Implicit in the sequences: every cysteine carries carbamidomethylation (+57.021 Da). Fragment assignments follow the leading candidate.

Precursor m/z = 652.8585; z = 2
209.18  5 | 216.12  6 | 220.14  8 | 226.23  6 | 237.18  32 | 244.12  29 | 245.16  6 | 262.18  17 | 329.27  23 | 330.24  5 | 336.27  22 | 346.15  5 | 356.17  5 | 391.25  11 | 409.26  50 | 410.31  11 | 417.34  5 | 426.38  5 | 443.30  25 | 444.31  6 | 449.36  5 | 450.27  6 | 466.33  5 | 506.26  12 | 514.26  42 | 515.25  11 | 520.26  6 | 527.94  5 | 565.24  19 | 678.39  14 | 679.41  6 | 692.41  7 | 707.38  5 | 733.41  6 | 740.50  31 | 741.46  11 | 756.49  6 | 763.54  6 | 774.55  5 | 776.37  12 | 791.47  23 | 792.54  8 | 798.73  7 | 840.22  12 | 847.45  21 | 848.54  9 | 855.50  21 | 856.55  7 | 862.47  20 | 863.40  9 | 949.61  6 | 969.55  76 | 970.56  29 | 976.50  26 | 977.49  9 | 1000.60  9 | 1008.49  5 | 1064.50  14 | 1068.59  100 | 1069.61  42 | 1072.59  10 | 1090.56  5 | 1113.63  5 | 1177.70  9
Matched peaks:
ion	m/z
a2	209.18
b2-NH3	220.14
b2	237.18
y3	329.27
b3	336.27
y4	443.30
y4 M+1	444.31
b4	450.27
y5	514.26
y5 M+1	515.25
b5	565.24
b6	678.39
b6 M+1	679.41
y7	740.50
y7 M+1	741.46
a7	763.54
b7-NH3	774.55
b7	791.47
b7 M+1	792.54
y8	855.50
y8 M+1	856.55
b8	862.47
b8 M+1	863.40
y9	969.55
y9 M+1	970.56
b9	976.50
b9 M+1	977.49
y10	1068.59
y10 M+1	1069.61
b11-NH3	1113.63
Peptide: VHVNDLLANPGR
Match probability: 99%
Other contenders: -
Mods: none; Calculated monoisotopic mass: 1303.6997 Da; Mass error: +2.1 ppm; Matched intensity: 66%; Bonds covered: 8 of 11; Organism: Bdellovibrio bacteriovorus; Precursor neutral mass: 1303.702 Da; Order taken from the database: V1-H2, P10-R12

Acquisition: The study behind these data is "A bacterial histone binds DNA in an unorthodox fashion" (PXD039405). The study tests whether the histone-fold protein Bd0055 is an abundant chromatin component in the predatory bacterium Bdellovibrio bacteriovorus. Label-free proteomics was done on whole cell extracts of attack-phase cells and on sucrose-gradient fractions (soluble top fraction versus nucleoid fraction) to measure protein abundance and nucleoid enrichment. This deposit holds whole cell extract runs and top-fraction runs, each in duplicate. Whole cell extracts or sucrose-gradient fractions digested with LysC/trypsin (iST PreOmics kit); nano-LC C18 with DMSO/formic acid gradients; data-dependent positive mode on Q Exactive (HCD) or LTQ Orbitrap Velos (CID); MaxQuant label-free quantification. Experimental condition: organism: Bdellovibrio bacteriovorus; material: cells; extract: sucrose gradient top fraction (soluble cytosolic proteins); method: LTQ Orbitrap Velos, CID, 120 min stepped gradient. Enzyme used for proteolysis: trypsin. The data were collected using CID fragmentation. The fragment scans are low resolution (about ±0.5 m/z).